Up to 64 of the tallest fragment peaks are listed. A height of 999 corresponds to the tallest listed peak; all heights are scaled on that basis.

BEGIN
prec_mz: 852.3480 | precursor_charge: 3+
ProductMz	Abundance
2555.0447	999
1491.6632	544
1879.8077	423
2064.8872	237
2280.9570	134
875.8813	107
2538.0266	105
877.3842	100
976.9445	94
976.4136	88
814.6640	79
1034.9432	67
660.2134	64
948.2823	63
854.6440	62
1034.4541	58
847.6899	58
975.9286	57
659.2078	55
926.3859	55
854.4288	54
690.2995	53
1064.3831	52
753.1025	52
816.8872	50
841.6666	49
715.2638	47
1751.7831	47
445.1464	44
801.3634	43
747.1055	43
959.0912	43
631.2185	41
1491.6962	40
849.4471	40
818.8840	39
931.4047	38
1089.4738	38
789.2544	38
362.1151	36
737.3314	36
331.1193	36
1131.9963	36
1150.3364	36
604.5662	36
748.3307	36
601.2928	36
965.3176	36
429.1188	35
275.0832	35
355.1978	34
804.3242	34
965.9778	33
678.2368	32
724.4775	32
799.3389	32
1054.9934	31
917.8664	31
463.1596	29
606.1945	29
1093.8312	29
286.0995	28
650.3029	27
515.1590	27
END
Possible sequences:
  GGC[+57.0215]SENAEC[+57.0215]VPGSLGTHHC[+57.0215]TC[+57.0215]HK - 0.90
Mods: carbamidomethylation on C3, carbamidomethylation on C9, carbamidomethylation on C19 and carbamidomethylation on C21; Theoretical neutral mass: 2554.0206 Da; Mass error: +0.6 ppm; Backbone bonds with an ion: 8 of 22; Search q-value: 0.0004; From protein: Stabilin-1 (STAB1, Q9NY15); Location: 871-893; Measured neutral mass: 2554.022 Da; Order not fixed by the main ion series: G1-C3, P11-K23
What each peak is:
275.08: b3
355.20: int PGSL
362.12: b4
659.21: b7-NH3
737.33: y13-H2O²⁺
875.88: y15²⁺
931.40: y16-H2O²⁺
948.28: b9-NH3
965.32: b9
975.93: y17²⁺
1064.38: b10
1491.66: y13
1879.81: y16
2064.89: y18
2280.96: y20
2555.04: prec

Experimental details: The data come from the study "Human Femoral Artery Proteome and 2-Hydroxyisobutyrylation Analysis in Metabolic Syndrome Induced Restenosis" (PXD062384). The sample was prepared from Homo sapiens. The proteins underwent trypsin digestion. Measurements were performed with timsTOF Pro as the instrument. Peaks come from MaxQuant's processed lists, in which most multiply charged fragments are given as 1+.